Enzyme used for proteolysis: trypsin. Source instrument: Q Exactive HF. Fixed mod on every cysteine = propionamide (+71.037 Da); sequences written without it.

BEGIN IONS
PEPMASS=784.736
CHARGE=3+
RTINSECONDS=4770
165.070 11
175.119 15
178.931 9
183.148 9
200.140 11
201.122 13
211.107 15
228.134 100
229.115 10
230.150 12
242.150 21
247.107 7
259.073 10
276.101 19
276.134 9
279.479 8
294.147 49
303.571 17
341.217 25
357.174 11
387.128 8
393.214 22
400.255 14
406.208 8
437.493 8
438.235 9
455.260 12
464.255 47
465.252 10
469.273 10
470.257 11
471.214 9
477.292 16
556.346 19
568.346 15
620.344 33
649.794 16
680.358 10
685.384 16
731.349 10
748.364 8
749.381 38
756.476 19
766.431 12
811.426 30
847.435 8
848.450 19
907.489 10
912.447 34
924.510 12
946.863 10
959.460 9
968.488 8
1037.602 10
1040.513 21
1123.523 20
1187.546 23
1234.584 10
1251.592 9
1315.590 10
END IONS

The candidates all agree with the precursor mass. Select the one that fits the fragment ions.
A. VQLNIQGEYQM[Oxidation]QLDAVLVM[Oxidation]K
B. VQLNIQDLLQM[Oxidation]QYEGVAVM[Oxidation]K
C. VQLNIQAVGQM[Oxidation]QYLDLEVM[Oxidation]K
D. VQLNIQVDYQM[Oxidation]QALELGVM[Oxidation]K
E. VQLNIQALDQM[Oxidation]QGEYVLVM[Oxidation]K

(B)
Per candidate, the matched b and y ions number 6 for A, 16 for B, 6 for C, 6 for D and 6 for E.

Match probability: 0.99
Peak identities:
- 200.140: a(2)
- 201.122: DL-CO internal
- 211.107: b(2)-NH3
- 228.134: b(2)
- 229.115: DL internal
- 230.150: y(2)-CH4SO
- 242.150: QL internal
- 276.101: QM[Oxidation] internal
- 294.147: y(2)
- 341.217: b(3)
- 357.174: IQD internal
- 393.214: y(3)
- 400.255: y(4)-CH4SO
- 438.235: b(4)-NH3
- 455.260: b(4)
- 464.255: y(4)
- 469.273: QLNI internal
- 470.257: IQDL internal
- 556.346: y(6)-CH4SO
- 568.346: b(5)
- 620.344: y(6)
- 649.794: y(11)-NH3^2
- 685.384: y(7)-CH4SO
- 749.381: y(7)
- 811.426: b(7)
- 848.450: y(8)-CH4SO
- 907.489: b(8)-NH3
- 912.447: y(8)
- 924.510: b(8)
- 1037.602: b(9)
- 1040.513: y(9)
- 1187.546: y(10)
- 1315.590: y(11)